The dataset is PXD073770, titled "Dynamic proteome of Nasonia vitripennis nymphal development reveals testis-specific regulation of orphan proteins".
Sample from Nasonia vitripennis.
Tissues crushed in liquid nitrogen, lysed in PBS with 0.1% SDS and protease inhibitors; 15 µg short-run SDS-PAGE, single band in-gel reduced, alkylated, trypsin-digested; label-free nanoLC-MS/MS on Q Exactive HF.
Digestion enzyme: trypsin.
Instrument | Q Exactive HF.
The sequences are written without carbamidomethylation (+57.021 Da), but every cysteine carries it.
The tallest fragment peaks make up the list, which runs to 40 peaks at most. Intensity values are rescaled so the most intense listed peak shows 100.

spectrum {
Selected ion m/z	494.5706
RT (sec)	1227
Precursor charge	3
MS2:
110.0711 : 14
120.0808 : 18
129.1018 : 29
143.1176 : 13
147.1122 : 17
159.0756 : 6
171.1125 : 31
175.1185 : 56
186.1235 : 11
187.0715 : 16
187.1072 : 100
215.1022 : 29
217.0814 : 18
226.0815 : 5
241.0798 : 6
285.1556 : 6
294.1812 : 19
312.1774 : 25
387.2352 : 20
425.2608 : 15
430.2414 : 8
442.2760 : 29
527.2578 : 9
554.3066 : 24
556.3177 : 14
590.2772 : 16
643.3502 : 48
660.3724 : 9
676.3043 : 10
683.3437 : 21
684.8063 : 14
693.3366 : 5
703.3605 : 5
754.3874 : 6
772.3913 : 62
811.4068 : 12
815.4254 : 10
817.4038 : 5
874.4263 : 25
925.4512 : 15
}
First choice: LGEEGANQEEIHR
P(correct): 99%
Other candidates: none close
Modifications: none | Elemental formula: C60H96N20O24 | Explained intensity: 32% | Bonds covered: 10 of 12 | Protein's organism: Nasonia vitripennis | Order not fixed by the main ion series: G5-A6
Annotated peaks: 175.1185 y1, 312.1774 y2, 425.2608 y3, 554.3066 y4, 683.3437 y5, 811.4068 y6, 925.4512 y7, 527.2578 y9(2+), 684.8063 y12(2+), 171.1125 b2, 676.3043 y12-NH3(2+), 143.1176 a2, 110.0711 Imm-H
Apparently also in the isolation window: DVESNPAVR, 2+, precursor 493.75. Ions: 215.1022 b2, 442.2760 y4, 556.3177 y5, 643.3502 y6, 772.3913 y7